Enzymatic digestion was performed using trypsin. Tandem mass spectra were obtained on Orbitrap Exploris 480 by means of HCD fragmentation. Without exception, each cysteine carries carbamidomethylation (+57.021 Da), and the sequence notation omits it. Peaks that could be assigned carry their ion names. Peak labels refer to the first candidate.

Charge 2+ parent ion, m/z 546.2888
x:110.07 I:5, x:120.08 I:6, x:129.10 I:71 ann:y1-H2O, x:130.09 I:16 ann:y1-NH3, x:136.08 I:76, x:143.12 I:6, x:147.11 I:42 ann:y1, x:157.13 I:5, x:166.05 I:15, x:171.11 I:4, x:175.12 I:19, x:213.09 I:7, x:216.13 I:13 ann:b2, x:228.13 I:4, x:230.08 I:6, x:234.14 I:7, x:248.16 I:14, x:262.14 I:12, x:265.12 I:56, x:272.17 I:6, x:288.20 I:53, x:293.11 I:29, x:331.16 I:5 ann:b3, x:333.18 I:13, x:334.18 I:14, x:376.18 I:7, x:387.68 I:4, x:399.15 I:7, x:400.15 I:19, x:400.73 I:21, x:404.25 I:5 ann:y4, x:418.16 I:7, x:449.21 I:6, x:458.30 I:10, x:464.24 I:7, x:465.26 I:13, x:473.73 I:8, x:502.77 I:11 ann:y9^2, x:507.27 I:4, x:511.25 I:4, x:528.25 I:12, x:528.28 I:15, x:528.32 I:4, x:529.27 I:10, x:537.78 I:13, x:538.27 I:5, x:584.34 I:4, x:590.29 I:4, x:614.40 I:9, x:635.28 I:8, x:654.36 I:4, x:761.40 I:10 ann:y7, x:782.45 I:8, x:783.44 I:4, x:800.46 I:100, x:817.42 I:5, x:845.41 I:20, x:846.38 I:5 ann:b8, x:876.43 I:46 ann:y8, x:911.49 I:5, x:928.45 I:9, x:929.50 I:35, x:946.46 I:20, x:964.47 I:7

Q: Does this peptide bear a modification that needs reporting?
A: No, none to report.

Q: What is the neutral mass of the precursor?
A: Subtract 1.00728 from the m/z and multiply the result by 2: 1090.563 Da.

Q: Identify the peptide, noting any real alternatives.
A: SKDEIDSAVK [90%]